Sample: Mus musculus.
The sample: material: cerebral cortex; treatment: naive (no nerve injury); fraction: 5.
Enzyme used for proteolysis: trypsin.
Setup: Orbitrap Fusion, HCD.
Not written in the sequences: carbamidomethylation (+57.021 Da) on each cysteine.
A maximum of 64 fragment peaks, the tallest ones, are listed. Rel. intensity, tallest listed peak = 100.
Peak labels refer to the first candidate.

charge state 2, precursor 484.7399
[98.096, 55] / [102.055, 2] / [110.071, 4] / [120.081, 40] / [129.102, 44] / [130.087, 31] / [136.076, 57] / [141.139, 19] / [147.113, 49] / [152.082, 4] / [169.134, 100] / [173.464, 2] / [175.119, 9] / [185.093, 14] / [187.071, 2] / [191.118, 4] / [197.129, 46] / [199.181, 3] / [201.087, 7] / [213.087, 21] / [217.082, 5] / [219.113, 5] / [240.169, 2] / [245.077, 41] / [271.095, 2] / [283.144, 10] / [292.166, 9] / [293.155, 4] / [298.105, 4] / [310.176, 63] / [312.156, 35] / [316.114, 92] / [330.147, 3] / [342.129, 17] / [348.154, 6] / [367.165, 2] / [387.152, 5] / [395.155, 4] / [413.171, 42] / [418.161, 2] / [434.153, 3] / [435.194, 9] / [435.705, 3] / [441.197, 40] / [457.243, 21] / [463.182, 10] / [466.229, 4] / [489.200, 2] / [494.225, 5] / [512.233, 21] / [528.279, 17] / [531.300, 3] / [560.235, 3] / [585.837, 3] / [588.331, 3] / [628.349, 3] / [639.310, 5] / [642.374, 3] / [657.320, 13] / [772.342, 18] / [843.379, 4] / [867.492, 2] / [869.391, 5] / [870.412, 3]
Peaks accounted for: 98.096 (a(1)); 102.055 (immonium E); 120.081 (immonium F); 129.102 (y(1)-H2O); 130.087 (y(1)-NH3); 136.076 (immonium Y); 147.113 (y(1)); 169.134 (a(2)); 187.071 (AD internal); 191.118 (AF-CO internal); 197.129 (b(2)); 201.087 (EA internal); 217.082 (DE-CO internal); 219.113 (AF internal); 245.077 (DE internal); 292.166 (y(2)-H2O); 293.155 (y(2)-NH3); 298.105 (ADE-H2O internal); 310.176 (y(2)); 312.156 (b(3)); 316.114 (ADE internal); 348.154 (EAF internal); 387.152 (ADEA internal); 441.197 (b(4)); 457.243 (y(3)); 463.182 (DEAF internal); 494.225 (b(5)-H2O); 512.233 (b(5)); 528.279 (y(4)); 639.310 (y(5)-H2O); 657.320 (y(5)); 772.342 (y(6)); 843.379 (y(7))
Best candidate: [Delta:H(2)C(2)]-VADEAFYK, probable
Mods: an acetaldehyde adduct on the N-terminus
Theoretical neutral mass: 967.4651 Da
Explained intensity: 81%
Order taken from the database: none